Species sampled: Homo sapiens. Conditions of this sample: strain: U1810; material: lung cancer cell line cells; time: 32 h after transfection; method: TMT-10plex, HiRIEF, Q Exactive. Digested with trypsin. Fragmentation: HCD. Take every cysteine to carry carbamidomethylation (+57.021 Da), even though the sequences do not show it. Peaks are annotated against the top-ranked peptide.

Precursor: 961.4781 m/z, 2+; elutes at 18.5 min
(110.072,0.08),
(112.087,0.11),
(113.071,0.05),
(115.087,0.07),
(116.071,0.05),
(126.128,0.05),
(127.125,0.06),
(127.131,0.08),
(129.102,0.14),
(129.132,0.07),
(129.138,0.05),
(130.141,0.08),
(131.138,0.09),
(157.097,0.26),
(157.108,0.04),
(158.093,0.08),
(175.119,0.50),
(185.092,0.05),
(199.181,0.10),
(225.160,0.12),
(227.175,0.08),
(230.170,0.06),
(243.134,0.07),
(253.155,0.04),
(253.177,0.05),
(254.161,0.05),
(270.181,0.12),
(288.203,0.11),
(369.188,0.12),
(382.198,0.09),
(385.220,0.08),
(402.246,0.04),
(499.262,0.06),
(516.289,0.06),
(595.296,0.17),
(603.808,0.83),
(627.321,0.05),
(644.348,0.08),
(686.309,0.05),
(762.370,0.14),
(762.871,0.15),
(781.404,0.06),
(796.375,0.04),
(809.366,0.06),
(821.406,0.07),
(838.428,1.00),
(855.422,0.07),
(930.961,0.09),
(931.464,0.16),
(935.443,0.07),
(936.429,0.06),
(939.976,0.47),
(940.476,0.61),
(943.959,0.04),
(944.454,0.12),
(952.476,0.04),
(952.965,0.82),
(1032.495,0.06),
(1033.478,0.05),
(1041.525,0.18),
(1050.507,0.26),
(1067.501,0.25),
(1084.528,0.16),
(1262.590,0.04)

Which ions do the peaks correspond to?
175.119,y1 +R
288.203,y2 +L
402.246,y3 +N
516.289,y4 +N
644.348,y5 +Q
781.404,y6 +H
838.428,y7 +G
1050.507,y9 +PD
603.808,y10++ +R
762.370,y13++ +TTD
157.097,b1 +[Carbamyl]-L
270.181,b2 +L
1084.528,b9
157.108,y1-H2O
158.093,y1-NH3
385.220,y3-NH3
499.262,y4-NH3
627.321,y5-NH3
821.406,y7-NH3
935.443,y8-H2O
936.429,y8-NH3
1032.495,y9-H2O
1033.478,y9-NH3
595.296,y10-NH3++
855.422,b7-NH3
1067.501,b9-NH3
809.366,b14-NH3++
129.102,a1
952.476,p-H2O++
952.965,p-NH3++
243.134,int LE
254.161,int RP
369.188,int DRP
110.072,immonium H
112.087,immonium R-NH3
762.871,y13++ iso1

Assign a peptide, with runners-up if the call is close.
[Carbamyl]-LLETTDRPDGHQNNLR
Assignment confidence: firm, 99%
Other contenders: none close

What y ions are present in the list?
y1, y2, y3, y4, y5, y6, y7, y9, y10 and y13.